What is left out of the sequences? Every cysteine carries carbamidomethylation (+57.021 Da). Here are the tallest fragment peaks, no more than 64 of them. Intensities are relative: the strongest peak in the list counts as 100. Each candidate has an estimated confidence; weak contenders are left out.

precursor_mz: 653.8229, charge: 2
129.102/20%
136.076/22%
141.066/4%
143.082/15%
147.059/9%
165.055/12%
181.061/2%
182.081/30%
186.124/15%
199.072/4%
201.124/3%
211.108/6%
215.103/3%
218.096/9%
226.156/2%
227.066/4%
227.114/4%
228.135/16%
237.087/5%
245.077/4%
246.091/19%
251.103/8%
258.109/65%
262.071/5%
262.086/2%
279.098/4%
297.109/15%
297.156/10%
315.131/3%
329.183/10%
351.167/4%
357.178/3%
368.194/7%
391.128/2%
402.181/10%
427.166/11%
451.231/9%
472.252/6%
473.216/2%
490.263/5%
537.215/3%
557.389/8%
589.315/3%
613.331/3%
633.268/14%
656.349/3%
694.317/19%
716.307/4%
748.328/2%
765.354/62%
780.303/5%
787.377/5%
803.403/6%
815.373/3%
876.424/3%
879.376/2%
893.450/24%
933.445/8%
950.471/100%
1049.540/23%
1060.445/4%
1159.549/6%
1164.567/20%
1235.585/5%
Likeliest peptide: AADVGKANEREF - 99%
Modifications: none
Elemental formula: C55H87N17O20
Calculated monoisotopic mass: 1305.6313 Da
Mass error: -0.1 ppm
Intensity explained: 53%
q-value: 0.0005
Neutral mass: 1305.631 Da
Residues whose order the peaks leave open: N8-E9, R10-F12
Fragment annotation:
m/z 451.231: y3
m/z 694.317: y5
m/z 765.354: y6
m/z 893.450: y7
m/z 950.471: y8
m/z 1049.540: y9
m/z 1164.567: y10
m/z 143.082: b2
m/z 258.109: b3
m/z 357.178: b4
m/z 613.331: b7
m/z 748.328: y6-17
m/z 876.424: y7-17
m/z 933.445: y8-17
m/z 329.183: a4
m/z 186.124: int GK
m/z 215.103: int DV
m/z 315.131: int ANE

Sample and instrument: organism=Caenorhabditis elegans. Sample conditions: strain: syp-4::ha(ie29); gfp::cosa-1(meIs8); genotype: HA-tagged SYP-4, GFP-tagged COSA-1; material: meiotic nuclei from germline; time: young adult (48 hours after L1); medium: peptone-enriched nematode growth medium with E. coli OP50; treatment: bait: anti-HA antibody (SYP-4::HA); extract: anti-HA immunoprecipitation, in-gel digestion. The proteins had been digested by chymotrypsin.